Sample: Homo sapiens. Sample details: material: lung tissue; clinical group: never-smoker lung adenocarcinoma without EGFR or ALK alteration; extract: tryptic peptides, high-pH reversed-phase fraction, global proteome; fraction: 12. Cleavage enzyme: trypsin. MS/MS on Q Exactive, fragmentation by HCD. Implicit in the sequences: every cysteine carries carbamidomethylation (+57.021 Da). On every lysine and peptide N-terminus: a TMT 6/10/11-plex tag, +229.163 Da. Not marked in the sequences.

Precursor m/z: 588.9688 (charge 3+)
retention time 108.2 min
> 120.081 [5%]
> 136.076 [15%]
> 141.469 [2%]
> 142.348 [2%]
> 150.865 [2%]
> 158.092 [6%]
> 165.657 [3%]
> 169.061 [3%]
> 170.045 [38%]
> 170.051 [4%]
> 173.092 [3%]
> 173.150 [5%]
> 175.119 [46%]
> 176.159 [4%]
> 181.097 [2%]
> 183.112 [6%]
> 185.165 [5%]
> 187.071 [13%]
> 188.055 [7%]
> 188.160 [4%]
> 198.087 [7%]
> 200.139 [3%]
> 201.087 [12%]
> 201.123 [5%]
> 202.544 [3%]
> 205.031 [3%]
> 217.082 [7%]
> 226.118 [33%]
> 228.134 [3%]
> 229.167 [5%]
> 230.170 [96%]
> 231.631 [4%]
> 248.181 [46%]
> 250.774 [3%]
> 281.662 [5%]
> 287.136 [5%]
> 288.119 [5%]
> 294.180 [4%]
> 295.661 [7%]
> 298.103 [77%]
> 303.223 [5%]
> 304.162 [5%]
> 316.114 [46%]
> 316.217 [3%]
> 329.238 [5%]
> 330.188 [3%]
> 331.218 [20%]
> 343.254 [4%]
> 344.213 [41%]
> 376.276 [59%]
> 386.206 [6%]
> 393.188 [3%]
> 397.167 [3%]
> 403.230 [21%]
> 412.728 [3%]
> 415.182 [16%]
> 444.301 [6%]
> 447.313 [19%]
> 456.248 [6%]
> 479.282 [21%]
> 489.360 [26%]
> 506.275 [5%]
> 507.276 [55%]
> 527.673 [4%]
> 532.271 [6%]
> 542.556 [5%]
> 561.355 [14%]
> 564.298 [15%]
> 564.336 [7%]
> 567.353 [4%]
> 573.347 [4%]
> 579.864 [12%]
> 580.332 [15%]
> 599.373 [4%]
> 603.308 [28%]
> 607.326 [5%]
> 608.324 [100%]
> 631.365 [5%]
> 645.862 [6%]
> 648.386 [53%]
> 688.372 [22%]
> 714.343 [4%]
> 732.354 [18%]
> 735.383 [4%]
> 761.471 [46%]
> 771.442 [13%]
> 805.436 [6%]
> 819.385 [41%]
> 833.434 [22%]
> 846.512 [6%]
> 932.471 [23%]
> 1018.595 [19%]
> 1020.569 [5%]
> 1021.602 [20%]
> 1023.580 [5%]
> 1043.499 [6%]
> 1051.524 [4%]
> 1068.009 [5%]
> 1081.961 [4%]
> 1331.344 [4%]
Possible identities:
- NYTPQLSEAEVER - very strong, 99%
Precursor mass error: -2.7 ppm; Share of listed intensity explained: 41%; Bonds covered: 11 of 12; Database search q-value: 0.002; Protein match: Neutrophil collagenase (MMP8, P22894); Taxon: Homo sapiens; Neutral mass: 1763.885 Da; Order not shown by the fragments: P4-Q5
Fragment matches: imm Y 136.076 | y1-NH3 158.092 | y1 175.119 | whole tag 230.170 | y2-NH3 287.136 | int. SEA 288.119 | y2 304.162 | a1 316.217 | b1 344.213 | y3-NH3 386.206 | y3 403.230 | a2 479.282 | b2 507.276 | y4 532.271 | a3 580.332 | y5 603.308 | b3 608.324 | y6-H2O 714.343 | y6 732.354 | a5 805.436 | y7 819.385 | b5 833.434 | y8 932.471 | y9-NH3 1043.499